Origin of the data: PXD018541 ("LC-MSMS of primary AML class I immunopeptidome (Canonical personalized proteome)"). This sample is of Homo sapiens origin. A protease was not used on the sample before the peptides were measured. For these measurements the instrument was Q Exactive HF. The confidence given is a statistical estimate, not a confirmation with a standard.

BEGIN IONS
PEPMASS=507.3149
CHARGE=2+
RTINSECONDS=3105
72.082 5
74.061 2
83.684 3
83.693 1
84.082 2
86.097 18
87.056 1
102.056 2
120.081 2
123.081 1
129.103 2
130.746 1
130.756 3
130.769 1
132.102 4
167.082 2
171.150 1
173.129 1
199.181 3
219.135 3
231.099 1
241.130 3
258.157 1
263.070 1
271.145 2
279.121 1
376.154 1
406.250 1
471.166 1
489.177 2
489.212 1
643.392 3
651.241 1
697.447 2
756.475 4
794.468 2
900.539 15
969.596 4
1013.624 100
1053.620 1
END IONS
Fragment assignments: [(74.061, "a1"), (86.097, "imm. L/I"), (87.056, "imm. N"), (132.102, "y1"), (241.130, "b2-17"), (258.157, "b2"), (406.250, "b7^2+"), (643.392, "y6"), (697.447, "b6"), (756.475, "y7"), (794.468, "b7-17"), (1013.624, "p")]
Proposed sequence: TRIGLRNAL, near certain, 99%
Modifications: none
Chemical formula: C43H80N16O12
Calculated mass: 1012.6142 Da
Share of listed intensity explained: 68%
Bonds covered: 5 of 8
Protein match: Bridge-like lipid transfer protein family member 1 (BLTP1, Q2LD37)
Protein positions: 3241-3249